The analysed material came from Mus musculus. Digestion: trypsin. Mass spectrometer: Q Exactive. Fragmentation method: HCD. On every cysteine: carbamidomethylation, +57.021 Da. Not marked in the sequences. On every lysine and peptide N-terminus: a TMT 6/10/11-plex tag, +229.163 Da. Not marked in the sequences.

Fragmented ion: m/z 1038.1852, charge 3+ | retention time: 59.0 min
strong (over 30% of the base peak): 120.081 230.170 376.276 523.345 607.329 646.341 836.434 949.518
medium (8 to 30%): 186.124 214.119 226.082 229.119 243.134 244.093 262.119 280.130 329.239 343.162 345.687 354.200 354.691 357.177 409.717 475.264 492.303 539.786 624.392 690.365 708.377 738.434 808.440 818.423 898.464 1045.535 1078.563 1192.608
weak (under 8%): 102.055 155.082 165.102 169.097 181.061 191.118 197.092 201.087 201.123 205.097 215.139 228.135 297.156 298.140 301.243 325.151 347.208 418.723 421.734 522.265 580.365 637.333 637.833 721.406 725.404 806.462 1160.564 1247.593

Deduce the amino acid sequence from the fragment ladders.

With a charge of 3+, the precursor at m/z 1038.1852 amounts to 3111.534 Da as a neutral molecule.

y series (read from the C-terminus; start 19.018, water plus a proton):
y1 376.276: +357.258 = K(+229.16)
y2 523.345: +147.069 = F
y3 624.392: +101.047 = T
y4 738.434: +114.042 = N
y5 898.464: +160.030 = C(+57.02)
y6 1045.535: +147.071 = F
y7 1160.564: +115.029 = D
y8 1247.593: +87.029 = S
The whole peptide (MH+) lies 1864.95 above the last y ion, matching residues not identified by this step

b ladder as read from the N-terminus, with a proton (1.007) as the base:
b1 329.239: +328.232 = V with the terminal +229.16
b2 492.303: +163.064 = Y
b3 607.329: +115.026 = D
b4 708.377: +101.048 = T
b5 836.434: +128.057 = Q
b6 949.518: +113.084 = L/I
b7 1078.563: +129.045 = E
b8 1192.608: +114.045 = N

Given the precursor mass, the b ion at 1192.608 and the y ion at 1247.593 break bonds that are 673.35 apart: residues not identified by this step

Sequence with mass gaps: VYDTQLEN[673.35 Da]SDFCNTFK. I and L are not distinguished.

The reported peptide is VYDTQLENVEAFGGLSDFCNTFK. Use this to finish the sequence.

673.35 Da is VEAFGGL, whose residues add up to 673.344.
Calculated mass 3111.526 Da; observed 3111.534 Da.

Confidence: confident
Marked peaks: imm. E = 102.055; imm. F = 120.081; int. NV-CO = 186.124; int. EA = 201.087; int. LS = 201.123; int. FG = 205.097; int. NV = 214.119; int. LE-CO = 215.139; int. EN-H2O = 226.082; int. GGL = 228.135; int. VE = 229.119; tag ion = 230.170; int. LE = 243.134; int. EN = 244.093; int. FGG = 262.119; a1+ = 301.243; int. ENV-H2O = 325.151; b1+ = 329.239; int. ENV = 343.162; int. LEN = 357.177; y1+ = 376.276; b2+ = 492.303; y2+ = 523.345; b3+ = 607.329; y3+ = 624.392; b4-H2O+ = 690.365; b4+ = 708.377; y4-NH3+ = 721.406; y4+ = 738.434; a5+ = 808.440; b5-H2O+ = 818.423; b5+ = 836.434; y5+ = 898.464; b6+ = 949.518; y6+ = 1045.535; b7+ = 1078.563; y7+ = 1160.564; b8+ = 1192.608; y8+ = 1247.593